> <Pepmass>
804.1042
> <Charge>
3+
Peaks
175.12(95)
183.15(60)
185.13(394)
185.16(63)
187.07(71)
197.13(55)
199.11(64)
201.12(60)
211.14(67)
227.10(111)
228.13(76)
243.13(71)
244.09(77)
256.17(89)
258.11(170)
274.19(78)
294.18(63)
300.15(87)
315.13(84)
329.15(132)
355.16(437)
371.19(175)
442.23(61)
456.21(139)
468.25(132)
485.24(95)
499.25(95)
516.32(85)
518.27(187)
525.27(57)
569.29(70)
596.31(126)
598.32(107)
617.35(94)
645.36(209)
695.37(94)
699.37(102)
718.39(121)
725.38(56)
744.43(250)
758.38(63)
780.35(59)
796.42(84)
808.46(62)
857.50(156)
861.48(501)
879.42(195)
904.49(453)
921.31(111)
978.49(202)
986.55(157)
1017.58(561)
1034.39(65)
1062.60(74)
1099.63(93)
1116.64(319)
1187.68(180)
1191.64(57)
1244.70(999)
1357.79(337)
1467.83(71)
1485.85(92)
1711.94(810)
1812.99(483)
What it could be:
1. AIADAGVTPEQIGAVIVSTVSHFK (0.99)
Mods: none; Molecular formula: C108H176N28O34; Calculated mass: 2409.2904 Da; Mass error: +0.2 ppm; Bonds covered: 19 of 23; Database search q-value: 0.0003; Taxon: Streptomyces rimosus; Order not fixed by the main ion series: A1-I2, V17-S18, S21-H22, F23-K24
Peak assignments: b_2 at 185.13, int(AD) at 187.07, int(TP) at 199.11, int(VT) at 201.12, int(PE) at 227.10, int(AGV) at 228.13, int(DAG) at 244.09, b_3 at 256.17, int(EQ) at 258.11, y_2 at 294.18, int(ADAG) at 315.13, int(PEQ) at 355.16, b_4 at 371.19, b_5 at 442.23, int(TPEQ) at 456.21, int(PEQI) at 468.25, b_6 at 499.25, y_4 at 518.27, int(PEQIG) at 525.27, int(PEQIGA) at 596.31, b_7 at 598.32, y_5 at 617.35, b_8 at 699.37, y_6 at 718.39, b_9 at 796.42, y_8 at 904.49, y_9 at 1017.58, y_10 at 1116.64, y_11 at 1187.68, y_12 at 1244.70, y_13 at 1357.79, y_14-H2O at 1467.83, y_14 at 1485.85, y_16 at 1711.94, y_17 at 1812.99

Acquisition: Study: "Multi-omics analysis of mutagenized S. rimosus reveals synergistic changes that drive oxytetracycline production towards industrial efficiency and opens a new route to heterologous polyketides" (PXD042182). The origin of the sample is Streptomyces rimosus subsp. rimosus. Recorded for this sample: material: cells. Protein cleavage by trypsin. What were the spectra measured on? Q Exactive HF. Fragments with a clear isotope pattern were recalculated as singly charged ions.